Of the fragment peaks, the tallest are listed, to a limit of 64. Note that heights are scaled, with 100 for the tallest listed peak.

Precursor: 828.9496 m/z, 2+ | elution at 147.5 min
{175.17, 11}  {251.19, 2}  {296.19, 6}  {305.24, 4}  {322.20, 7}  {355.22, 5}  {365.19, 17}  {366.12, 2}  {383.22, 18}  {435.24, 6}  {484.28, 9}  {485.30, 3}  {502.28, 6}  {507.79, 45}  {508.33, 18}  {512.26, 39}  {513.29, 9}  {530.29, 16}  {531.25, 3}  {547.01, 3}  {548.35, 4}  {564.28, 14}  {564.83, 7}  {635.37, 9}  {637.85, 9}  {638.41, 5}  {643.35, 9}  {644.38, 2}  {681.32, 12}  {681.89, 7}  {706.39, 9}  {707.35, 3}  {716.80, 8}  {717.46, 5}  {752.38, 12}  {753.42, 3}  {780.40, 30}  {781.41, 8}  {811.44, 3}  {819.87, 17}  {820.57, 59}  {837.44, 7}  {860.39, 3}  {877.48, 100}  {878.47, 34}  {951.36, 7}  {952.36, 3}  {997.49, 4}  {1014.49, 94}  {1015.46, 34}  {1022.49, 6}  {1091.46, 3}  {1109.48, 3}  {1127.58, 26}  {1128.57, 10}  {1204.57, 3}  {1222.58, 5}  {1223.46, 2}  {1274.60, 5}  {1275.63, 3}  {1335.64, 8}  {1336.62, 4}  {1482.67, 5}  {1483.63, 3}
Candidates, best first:
  [Gln->pyro-Glu]-QLASFLHGNASLLFR (99%)
Mods: cyclisation to pyroglutamate on the N-terminus; Elemental formula: C77H117N21O20; Calculated monoisotopic mass: 1655.8784 Da; Mass error: +3.8 ppm; Protein match: Breast cancer anti-estrogen resistance protein 1 (Bcar1, Q61140); Residues: 596-610; Measured neutral mass: 1655.885 Da; Order not shown by the fragments: Q1-L2
Peak identities:
y1 175.17
y2 322.20
y3 435.24
y4 548.35
y5 635.37
y6 706.39
y8 877.48
y9 1014.49
y9 2+ 507.79
y10 1127.58
y10 2+ 564.28
y11 1274.60
y11 2+ 637.85
y12 2+ 681.32
y13 2+ 716.80
b3 296.19
b4 383.22
b5 530.29
b6 643.35
b7 780.40
b8 837.44
b9 951.36
b10 1022.49
b11 1109.48
b12 1222.58
b13 1335.64
b14 1482.67
y2-NH3 305.24
y8-NH3 860.39
y9-NH3 997.49
b4-H2O 365.19
b5-H2O 512.26
b11-H2O 1091.46
b12-H2O 1204.57
a4 355.22
a5 502.28
a7 752.38
prec-H2O 2+ 819.87
b6 13C 644.38
y6 13C 707.35
b7 13C 781.41
y8 13C 878.47
b9 13C 952.36
y9 13C 1015.46
y10 13C 1128.57
b12 13C 1223.46
y11 13C 1275.63
b13 13C 1336.62
b14 13C 1483.63

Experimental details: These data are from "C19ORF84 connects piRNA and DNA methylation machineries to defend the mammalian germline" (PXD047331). Biological source: Mus musculus. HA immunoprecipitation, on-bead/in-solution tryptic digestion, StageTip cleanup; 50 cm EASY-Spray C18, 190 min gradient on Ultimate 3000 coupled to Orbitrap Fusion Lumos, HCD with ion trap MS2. Digestion was done with trypsin. Which instrument and fragmentation? Orbitrap Fusion Lumos and HCD. Fragment m/z values are accurate only to about 0.5.